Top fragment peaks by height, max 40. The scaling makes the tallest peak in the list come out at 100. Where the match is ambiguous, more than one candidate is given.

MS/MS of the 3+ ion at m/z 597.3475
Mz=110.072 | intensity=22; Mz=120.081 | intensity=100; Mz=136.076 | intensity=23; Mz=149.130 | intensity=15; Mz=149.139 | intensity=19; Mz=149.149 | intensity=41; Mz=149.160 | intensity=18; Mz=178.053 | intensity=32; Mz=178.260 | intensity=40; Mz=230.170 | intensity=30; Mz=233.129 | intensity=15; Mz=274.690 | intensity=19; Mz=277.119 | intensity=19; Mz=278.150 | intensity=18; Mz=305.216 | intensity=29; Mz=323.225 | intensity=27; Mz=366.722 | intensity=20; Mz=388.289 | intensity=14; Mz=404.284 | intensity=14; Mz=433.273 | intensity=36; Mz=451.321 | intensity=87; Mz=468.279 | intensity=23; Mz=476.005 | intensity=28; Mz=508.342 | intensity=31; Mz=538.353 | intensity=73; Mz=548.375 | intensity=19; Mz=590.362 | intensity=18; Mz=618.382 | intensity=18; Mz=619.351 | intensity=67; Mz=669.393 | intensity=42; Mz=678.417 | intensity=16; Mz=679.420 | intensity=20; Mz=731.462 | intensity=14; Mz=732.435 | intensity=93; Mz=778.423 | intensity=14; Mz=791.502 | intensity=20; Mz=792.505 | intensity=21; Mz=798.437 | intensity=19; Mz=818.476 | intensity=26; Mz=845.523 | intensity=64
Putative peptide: [TMTpro]-QWLLFEMSK[TMTpro] (firm, 99%)
Modifications: a TMTpro tag on the N-terminus and a TMTpro tag on K9 | Formula: C72[13C]14H134N14[15N]4O20S | Theoretical neutral mass: 1789.0094 Da | Error: +6.3 ppm | Matched intensity: 50% | Bonds covered: 8 of 8 | Protein: H-2 class II histocompatibility antigen gamma chain (Cd74, P04441) | Position in protein: 169-177 | Taxon: Mus musculus | Precursor neutral mass: 1789.021 Da | Order not shown by the fragments: none
Peak annotations:
y1 451.321
y2 538.353
y3 669.393
y4 798.437
b1 433.273
b2 619.351
b3 732.435
b4 845.523
internal FE 277.119
Imm-F 120.081
intact tag 305.216

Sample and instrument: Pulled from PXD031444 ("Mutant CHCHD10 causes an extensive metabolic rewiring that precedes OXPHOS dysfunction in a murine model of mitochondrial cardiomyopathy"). Source organism: Mus musculus. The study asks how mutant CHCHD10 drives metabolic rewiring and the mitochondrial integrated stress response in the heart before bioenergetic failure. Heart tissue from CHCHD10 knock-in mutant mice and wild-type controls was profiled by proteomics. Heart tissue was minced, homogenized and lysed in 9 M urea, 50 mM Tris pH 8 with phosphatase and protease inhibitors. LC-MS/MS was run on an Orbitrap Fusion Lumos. The sample: material: heart. Digest: trypsin. Fragmentation: HCD; instrument: Orbitrap Fusion Lumos.